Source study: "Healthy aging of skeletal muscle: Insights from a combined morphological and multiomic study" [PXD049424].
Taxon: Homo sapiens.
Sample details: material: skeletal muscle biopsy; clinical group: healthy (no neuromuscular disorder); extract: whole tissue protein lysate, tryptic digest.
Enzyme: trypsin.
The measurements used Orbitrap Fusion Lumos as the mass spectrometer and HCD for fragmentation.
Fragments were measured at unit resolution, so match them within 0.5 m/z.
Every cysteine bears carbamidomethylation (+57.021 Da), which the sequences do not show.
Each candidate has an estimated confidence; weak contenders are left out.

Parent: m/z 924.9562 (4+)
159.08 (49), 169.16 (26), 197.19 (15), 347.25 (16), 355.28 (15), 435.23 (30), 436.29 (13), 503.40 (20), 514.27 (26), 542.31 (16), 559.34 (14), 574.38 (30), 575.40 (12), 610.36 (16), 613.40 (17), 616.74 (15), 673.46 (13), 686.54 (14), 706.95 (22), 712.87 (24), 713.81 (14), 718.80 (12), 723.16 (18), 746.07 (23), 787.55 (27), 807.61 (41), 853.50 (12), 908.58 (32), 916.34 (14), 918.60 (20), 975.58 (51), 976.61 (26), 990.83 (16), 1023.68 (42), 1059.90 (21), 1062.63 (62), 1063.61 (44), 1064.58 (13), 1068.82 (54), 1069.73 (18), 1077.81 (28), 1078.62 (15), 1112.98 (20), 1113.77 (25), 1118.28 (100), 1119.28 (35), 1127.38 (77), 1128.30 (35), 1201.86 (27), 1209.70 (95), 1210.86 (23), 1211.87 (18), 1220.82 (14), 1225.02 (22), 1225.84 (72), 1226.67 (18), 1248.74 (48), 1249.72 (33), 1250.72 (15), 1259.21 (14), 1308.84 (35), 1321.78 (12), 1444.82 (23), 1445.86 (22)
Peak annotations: no ion series assigned
Candidate: no confident match